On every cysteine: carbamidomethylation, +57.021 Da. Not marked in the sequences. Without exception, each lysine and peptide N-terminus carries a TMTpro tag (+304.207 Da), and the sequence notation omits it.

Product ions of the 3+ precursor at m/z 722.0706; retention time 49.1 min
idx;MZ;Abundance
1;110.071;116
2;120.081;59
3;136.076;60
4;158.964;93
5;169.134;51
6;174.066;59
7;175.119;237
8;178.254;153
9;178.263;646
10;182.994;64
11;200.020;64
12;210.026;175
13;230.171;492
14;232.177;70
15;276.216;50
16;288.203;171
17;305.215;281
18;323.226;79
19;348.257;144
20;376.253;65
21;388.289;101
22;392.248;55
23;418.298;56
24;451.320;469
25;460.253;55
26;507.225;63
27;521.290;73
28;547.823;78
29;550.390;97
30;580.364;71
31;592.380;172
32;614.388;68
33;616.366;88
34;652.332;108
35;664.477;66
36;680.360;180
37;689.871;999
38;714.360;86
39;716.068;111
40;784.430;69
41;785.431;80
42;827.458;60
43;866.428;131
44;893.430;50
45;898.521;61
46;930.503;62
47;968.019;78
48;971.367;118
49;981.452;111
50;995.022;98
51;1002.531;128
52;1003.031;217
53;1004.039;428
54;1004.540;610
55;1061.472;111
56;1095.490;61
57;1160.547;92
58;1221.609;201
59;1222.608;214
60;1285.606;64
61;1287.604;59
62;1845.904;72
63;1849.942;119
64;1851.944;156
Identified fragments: 451.320 is y1, 305.215 is cleaved tag, 592.380 is y4 2+, 866.428 is b5, 716.068 is precursor-H2O 3+, 981.452 is b6, 652.332 is b3, 521.290 is b2, 1095.490 is b7, 392.248 is b1
Best match: SEMVDDNWKK [90%]
Modifications: only the fixed ones
Formula: C77[13C]21H157N17[15N]6O28S
Error: +3.9 ppm
Explained intensity: 16%
Backbone bonds with an ion: 7 of 9
Protein: Glutamyl aminopeptidase (Enpep, P16406)
Residues: 256-265
Protein's organism: Mus musculus

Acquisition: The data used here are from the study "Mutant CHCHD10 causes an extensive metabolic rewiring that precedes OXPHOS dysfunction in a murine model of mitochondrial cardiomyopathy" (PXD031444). Species sampled: Mus musculus. Conditions of this sample: material: heart. Digest: trypsin. MS/MS on Orbitrap Fusion Lumos, fragmentation by HCD.